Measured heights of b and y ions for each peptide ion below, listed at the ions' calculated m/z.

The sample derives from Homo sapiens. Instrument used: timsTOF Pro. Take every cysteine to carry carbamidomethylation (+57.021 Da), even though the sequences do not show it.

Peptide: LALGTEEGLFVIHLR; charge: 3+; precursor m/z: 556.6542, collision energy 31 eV
m/z=784.48 | abundance=100.0 | annotation=y6
m/z=637.41 | abundance=80.0 | annotation=y5
m/z=538.35 | abundance=72.6 | annotation=y4
m/z=884.47 | abundance=72.6 | annotation=b9
m/z=1083.63 | abundance=50.5 | annotation=y9
m/z=954.59 | abundance=44.2 | annotation=y8

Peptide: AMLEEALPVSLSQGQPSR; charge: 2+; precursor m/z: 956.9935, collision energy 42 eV
m/z=759.37 | abundance=100.0 | annotation=y7
m/z=758.38 | abundance=72.3 | annotation=b7
m/z=316.17 | abundance=70.4 | annotation=b3
m/z=645.29 | abundance=63.0 | annotation=b6
m/z=445.21 | abundance=56.1 | annotation=b4
m/z=1155.61 | abundance=55.4 | annotation=y11
m/z=359.20 | abundance=43.0 | annotation=y3
m/z=544.28 | abundance=38.5 | annotation=y5
m/z=959.49 | abundance=37.6 | annotation=y9
m/z=954.50 | abundance=35.0 | annotation=b9
m/z=1339.73 | abundance=31.2 | annotation=y13
m/z=487.26 | abundance=30.6 | annotation=y4
m/z=574.25 | abundance=29.9 | annotation=b5
m/z=672.34 | abundance=21.7 | annotation=y6
m/z=1554.78 | abundance=19.4 | annotation=b15
m/z=872.46 | abundance=19.1 | annotation=y8
m/z=1058.56 | abundance=17.2 | annotation=y10
m/z=1597.82 | abundance=15.3 | annotation=y15
m/z=1268.70 | abundance=13.7 | annotation=y12
m/z=855.43 | abundance=11.5 | annotation=b8
m/z=1468.78 | abundance=8.9 | annotation=y14

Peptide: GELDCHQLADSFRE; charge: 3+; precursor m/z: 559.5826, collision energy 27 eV
m/z=965.47 | abundance=100.0 | annotation=y8
m/z=631.78 | abundance=64.5 | annotation=y10++
m/z=745.84 | abundance=58.1 | annotation=y12++
m/z=840.33 | abundance=52.7 | annotation=b7
m/z=689.30 | abundance=52.1 | annotation=y11++
m/z=538.26 | abundance=50.5 | annotation=y4
m/z=653.29 | abundance=40.3 | annotation=y5
m/z=451.23 | abundance=33.9 | annotation=y3
m/z=837.41 | abundance=32.8 | annotation=y7
m/z=1102.53 | abundance=29.0 | annotation=y9
m/z=724.33 | abundance=28.5 | annotation=y6
m/z=953.41 | abundance=16.1 | annotation=b8

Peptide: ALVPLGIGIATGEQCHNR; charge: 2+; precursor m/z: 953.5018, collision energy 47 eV
m/z=900.37 | abundance=100.0 | annotation=y7
m/z=551.36 | abundance=75.7 | annotation=b6
m/z=1242.56 | abundance=73.6 | annotation=y11
m/z=721.46 | abundance=69.6 | annotation=b8
m/z=843.35 | abundance=69.6 | annotation=y6
m/z=1072.46 | abundance=68.3 | annotation=y9
m/z=1185.54 | abundance=62.8 | annotation=y10
m/z=834.54 | abundance=60.2 | annotation=b9
m/z=905.58 | abundance=58.1 | annotation=b10
m/z=381.25 | abundance=57.4 | annotation=b4
m/z=714.31 | abundance=54.1 | annotation=y5
m/z=664.44 | abundance=46.6 | annotation=b7
m/z=284.20 | abundance=41.9 | annotation=b3
m/z=586.25 | abundance=40.6 | annotation=y4
m/z=1525.75 | abundance=35.1 | annotation=y14
m/z=1622.81 | abundance=23.6 | annotation=y15
m/z=1001.42 | abundance=15.5 | annotation=y8

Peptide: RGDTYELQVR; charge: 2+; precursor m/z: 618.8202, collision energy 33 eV
m/z=329.16 | abundance=100.0 | annotation=b3
m/z=908.48 | abundance=86.7 | annotation=y7
m/z=835.39 | abundance=84.2 | annotation=b7
m/z=644.37 | abundance=82.5 | annotation=y5
m/z=963.45 | abundance=77.5 | annotation=b8
m/z=1062.52 | abundance=72.5 | annotation=b9
m/z=807.44 | abundance=61.7 | annotation=y6
m/z=1080.53 | abundance=55.8 | annotation=y9
m/z=593.27 | abundance=44.2 | annotation=b5
m/z=722.31 | abundance=36.7 | annotation=b6
m/z=515.33 | abundance=34.2 | annotation=y4

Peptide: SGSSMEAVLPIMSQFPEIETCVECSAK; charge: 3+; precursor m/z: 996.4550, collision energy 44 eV
m/z=862.40 | abundance=100.0 | annotation=b9
m/z=1063.48 | abundance=70.4 | annotation=y18++
m/z=711.82 | abundance=65.8 | annotation=y12++
m/z=1196.53 | abundance=50.0 | annotation=y10
m/z=1083.44 | abundance=49.4 | annotation=y9
m/z=1203.57 | abundance=44.8 | annotation=b12
m/z=1422.62 | abundance=41.5 | annotation=y12
m/z=650.24 | abundance=40.8 | annotation=b7
m/z=465.21 | abundance=39.5 | annotation=y4
m/z=959.45 | abundance=38.8 | annotation=b10
m/z=594.26 | abundance=35.5 | annotation=y5
m/z=579.21 | abundance=34.9 | annotation=b6
m/z=954.40 | abundance=33.6 | annotation=y8
m/z=1325.57 | abundance=30.9 | annotation=y11
m/z=749.31 | abundance=27.0 | annotation=b8
m/z=1418.67 | abundance=18.4 | annotation=b14

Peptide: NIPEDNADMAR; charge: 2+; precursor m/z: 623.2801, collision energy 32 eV
m/z=1018.43 | abundance=100.0 | annotation=y9
m/z=792.33 | abundance=59.4 | annotation=y7
m/z=492.22 | abundance=44.0 | annotation=y4
m/z=677.30 | abundance=32.5 | annotation=y6
m/z=563.26 | abundance=29.1 | annotation=y5
m/z=377.20 | abundance=23.5 | annotation=y3
m/z=1000.40 | abundance=22.6 | annotation=b9
m/z=921.37 | abundance=19.7 | annotation=y8

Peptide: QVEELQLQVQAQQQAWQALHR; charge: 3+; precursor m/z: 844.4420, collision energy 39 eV
m/z=846.44 | abundance=100.0 | annotation=y14++
m/z=1023.55 | abundance=100.0 | annotation=y17++
m/z=1152.60 | abundance=95.2 | annotation=y19++
m/z=902.98 | abundance=92.0 | annotation=y15++
m/z=968.50 | abundance=69.0 | annotation=b8
m/z=496.30 | abundance=53.2 | annotation=y4
m/z=599.30 | abundance=53.2 | annotation=b5
m/z=425.26 | abundance=48.4 | annotation=y3
m/z=624.36 | abundance=46.0 | annotation=y5
m/z=881.47 | abundance=44.4 | annotation=y7
m/z=1009.53 | abundance=42.8 | annotation=y8
m/z=1137.59 | abundance=38.9 | annotation=y9